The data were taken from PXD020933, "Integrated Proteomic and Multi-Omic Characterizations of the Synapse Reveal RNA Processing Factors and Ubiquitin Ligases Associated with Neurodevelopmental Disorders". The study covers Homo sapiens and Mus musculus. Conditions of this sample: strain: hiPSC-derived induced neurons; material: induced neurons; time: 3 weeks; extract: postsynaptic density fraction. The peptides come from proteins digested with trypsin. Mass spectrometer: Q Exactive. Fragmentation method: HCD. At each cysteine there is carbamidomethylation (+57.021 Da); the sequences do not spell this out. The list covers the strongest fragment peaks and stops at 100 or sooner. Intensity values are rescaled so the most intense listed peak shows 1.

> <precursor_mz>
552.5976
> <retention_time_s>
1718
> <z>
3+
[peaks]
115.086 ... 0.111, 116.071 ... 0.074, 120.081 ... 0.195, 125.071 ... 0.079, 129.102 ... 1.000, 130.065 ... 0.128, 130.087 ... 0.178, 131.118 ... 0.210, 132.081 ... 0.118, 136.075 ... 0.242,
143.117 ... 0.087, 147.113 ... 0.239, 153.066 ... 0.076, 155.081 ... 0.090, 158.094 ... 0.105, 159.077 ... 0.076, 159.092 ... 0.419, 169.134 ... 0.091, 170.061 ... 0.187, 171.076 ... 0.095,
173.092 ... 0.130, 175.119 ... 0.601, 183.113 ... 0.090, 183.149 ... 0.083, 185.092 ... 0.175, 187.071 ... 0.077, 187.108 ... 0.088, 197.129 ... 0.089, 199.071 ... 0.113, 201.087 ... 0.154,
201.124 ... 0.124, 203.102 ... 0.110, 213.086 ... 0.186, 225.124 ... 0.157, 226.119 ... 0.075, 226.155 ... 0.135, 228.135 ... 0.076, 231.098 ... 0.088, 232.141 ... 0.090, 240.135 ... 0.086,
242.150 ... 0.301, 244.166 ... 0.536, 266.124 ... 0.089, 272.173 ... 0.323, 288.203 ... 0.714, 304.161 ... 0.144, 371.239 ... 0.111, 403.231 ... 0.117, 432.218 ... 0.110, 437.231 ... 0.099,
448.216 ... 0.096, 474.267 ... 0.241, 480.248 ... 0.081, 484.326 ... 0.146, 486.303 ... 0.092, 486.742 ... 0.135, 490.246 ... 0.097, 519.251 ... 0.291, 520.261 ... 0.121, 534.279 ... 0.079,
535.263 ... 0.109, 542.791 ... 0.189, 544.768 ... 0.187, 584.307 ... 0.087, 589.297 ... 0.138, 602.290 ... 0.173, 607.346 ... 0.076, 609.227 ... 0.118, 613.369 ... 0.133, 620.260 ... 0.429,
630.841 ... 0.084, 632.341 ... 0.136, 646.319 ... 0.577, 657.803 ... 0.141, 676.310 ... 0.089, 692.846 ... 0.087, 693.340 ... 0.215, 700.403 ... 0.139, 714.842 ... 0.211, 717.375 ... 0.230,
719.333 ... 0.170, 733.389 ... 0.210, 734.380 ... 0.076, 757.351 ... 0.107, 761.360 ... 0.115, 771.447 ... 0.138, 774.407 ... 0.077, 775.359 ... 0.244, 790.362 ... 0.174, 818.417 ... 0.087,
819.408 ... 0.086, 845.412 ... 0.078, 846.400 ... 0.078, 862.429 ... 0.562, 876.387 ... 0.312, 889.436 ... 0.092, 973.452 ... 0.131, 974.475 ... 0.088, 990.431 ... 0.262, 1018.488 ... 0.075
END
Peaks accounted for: 175.12 (y1 +R), 288.20 (y2 +I), 403.23 (y3 +D), 474.27 (y4 +A), 589.30 (y5 +D), 646.32 (y6 +G), 775.36 (y7 +E), 437.23 (b3 +WIH), 693.34 (b5 +QQ), 158.09 (y1-17), 757.35 (y7-18), 272.17 (a2), 159.09 (imm(W))
Putative IDs:
- WIHQQSTEGDADIR	firm
Mods: none
Elemental formula: C70H106N22O25
Theoretical neutral mass: 1654.7699 Da
Matched intensity: 23%
Protein: Death-associated protein kinase 1 (DAPK1, P53355)
Taxon: Homo sapiens
Another precursor seems to contribute: LQETLSAADR, charge 2, m/z 552.29; its peaks: 242.15 (b2), 432.22 (y4), 519.25 (y5), 632.34 (y6), 733.39 (y7), 862.43 (y8)